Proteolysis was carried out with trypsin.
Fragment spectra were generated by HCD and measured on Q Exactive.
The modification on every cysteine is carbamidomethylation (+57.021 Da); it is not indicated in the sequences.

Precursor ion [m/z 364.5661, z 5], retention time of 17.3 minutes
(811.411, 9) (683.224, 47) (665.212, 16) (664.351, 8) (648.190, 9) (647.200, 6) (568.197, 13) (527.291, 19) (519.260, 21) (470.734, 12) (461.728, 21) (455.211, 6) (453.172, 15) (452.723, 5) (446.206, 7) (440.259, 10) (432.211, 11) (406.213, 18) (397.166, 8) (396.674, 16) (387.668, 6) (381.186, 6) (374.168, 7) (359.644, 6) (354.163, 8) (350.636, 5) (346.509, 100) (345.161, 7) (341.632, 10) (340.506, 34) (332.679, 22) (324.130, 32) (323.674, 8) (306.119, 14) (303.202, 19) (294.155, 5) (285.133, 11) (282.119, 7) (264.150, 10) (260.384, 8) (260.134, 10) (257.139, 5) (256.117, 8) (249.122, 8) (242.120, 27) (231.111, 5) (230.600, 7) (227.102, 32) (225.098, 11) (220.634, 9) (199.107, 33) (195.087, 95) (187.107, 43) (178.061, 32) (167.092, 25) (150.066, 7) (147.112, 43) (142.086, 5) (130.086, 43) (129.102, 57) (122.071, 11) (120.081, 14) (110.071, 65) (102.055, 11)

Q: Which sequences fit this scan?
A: GHEEDDVPEFHSHGVK
Conf.: very strong

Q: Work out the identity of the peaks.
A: {"102.06": "imm E", "110.07": "imm H", "120.08": "imm F", "129.10": "y1-H2O+", "130.09": "y1-NH3+", "147.11": "y1+", "167.09": "a2+", "195.09": "b2+", "199.11": "internal PE-CO", "220.63": "y4++", "225.10": "internal HS", "227.10": "internal PE", "257.14": "internal FH-CO", "264.15": "y5++", "282.12": "internal SHG", "285.13": "internal FH", "294.16": "internal HGV", "303.20": "y3+", "306.12": "b3-H2O+", "323.67": "y6-H2O++", "324.13": "b3+", "332.68": "y6++", "346.51": "y9+++", "374.17": "internal PEF", "381.19": "internal SHGV", "406.21": "y7++", "440.26": "y4+", "453.17": "b4+", "461.73": "y8-H2O++", "470.73": "y8++", "519.26": "y9++", "527.29": "y5+", "568.20": "b5+", "664.35": "y6+", "665.21": "b6-H2O+", "683.22": "b6+", "811.41": "y7+"}

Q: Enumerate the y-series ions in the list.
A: y1, y3, y4, y5, y6, y7, y8 and y9.